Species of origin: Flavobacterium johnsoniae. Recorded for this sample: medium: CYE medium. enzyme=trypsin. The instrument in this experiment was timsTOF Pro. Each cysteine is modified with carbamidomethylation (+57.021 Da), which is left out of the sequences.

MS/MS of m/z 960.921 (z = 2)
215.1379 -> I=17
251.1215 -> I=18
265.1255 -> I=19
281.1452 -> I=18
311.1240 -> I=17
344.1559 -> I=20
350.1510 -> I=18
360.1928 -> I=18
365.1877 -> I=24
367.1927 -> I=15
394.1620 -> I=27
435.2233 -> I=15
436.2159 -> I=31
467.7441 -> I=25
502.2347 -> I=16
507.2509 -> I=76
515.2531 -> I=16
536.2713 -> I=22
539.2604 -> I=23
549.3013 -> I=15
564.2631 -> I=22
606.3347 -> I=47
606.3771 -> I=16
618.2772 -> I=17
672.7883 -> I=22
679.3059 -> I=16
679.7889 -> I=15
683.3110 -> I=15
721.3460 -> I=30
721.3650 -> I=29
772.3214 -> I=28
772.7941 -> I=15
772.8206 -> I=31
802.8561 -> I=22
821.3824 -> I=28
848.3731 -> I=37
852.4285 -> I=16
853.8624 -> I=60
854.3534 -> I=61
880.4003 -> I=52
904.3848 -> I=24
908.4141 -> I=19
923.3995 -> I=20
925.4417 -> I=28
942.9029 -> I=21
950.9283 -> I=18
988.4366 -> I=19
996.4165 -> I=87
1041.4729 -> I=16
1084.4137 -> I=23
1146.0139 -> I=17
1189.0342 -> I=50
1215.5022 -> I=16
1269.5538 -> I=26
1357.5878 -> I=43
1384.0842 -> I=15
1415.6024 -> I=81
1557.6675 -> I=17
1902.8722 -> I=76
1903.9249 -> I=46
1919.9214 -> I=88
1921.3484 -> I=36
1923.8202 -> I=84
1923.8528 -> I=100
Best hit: ITYEGPTYDCN[+0.9840]GIASMK
Match probability: 0.85
Other candidates: none
Formula: C82H125N19O30S2
Calculated mass: 1919.8281 Da
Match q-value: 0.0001
Protein match: SprB (sprB, A1E5U5)
Position in protein: 616-632
Precursor neutral mass: 1919.827 Da
Stretches of unproven order: P6-Y8, D9-C10, S15-K17
Annotated peaks:
| m/z | ion |
|---|---|
| 215.1379 | b2 |
| 360.1928 | b3-H2O |
| 365.1877 | y3 |
| 394.1620 | int(TYE) |
| 436.2159 | y4 |
| 507.2509 | b4 |
| 536.2713 | a5 |
| 549.3013 | y5 |
| 564.2631 | b5 |
| 606.3347 | y6 |
| 679.3059 | y12(2+) |
| 721.3460 | y7 |
| 772.3214 | y14(2+) |
| 772.8206 | y14(2+) isotope |
| 853.8624 | y15(2+) |
| 904.3848 | y16(2+) |
| 925.4417 | b8 |
| 996.4165 | y9 |
| 1357.5878 | y12 |